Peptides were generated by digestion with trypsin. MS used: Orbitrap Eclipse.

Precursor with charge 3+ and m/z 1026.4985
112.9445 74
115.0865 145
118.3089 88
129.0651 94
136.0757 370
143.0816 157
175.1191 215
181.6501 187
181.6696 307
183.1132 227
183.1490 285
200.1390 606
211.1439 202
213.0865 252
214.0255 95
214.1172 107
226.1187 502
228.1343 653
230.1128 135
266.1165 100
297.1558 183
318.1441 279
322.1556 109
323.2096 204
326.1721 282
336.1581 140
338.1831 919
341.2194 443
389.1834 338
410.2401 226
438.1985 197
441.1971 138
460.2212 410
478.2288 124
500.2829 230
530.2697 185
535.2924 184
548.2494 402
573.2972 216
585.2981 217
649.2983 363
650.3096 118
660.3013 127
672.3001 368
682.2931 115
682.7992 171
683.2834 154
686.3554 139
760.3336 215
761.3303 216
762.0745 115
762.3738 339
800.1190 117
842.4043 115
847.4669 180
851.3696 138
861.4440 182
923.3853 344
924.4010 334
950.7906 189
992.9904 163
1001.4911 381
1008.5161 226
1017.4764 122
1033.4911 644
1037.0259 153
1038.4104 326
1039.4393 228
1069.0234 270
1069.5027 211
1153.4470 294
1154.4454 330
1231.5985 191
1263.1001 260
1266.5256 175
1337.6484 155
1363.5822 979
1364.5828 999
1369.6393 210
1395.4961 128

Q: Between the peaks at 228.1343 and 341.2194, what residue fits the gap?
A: A difference of 113.0851 is observed; it matches leucine or isoleucine (L/I), residue mass 113.0841.

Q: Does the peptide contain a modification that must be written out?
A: Yes, oxidation on M26.

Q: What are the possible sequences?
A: {"QVLPDPQYAPGYLNDFGGHFVITPEM(+15.99)R": 0.99}

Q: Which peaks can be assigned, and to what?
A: 136.0757 = imm Y, 175.1191 = y_1, 200.1390 = a_2, 226.1187 = int(APG), 228.1343 = b_2, 266.1165 = y_4-NH3²⁺, 318.1441 = int(PGY), 322.1556 = y_2, 323.2096 = b_3-H2O, 326.1721 = int(LPD), 341.2194 = b_3, 389.1834 = int(PQY), 438.1985 = int(PDPQ), 460.2212 = int(PQYA), 535.2924 = b_5-H2O, 548.2494 = y_4, 573.2972 = y_9²⁺, 585.2981 = y_5-CH4SO, 649.2983 = y_5, 660.3013 = int(PGYLND), 672.3001 = int(PDPQYA), 762.3738 = y_6, 861.4440 = y_7, 950.7906 = y_25³⁺, 1001.4911 = y_18-CH4SO²⁺, 1008.5161 = y_8, 1033.4911 = y_18²⁺, 1069.0234 = y_19²⁺, 1263.1001 = y_22²⁺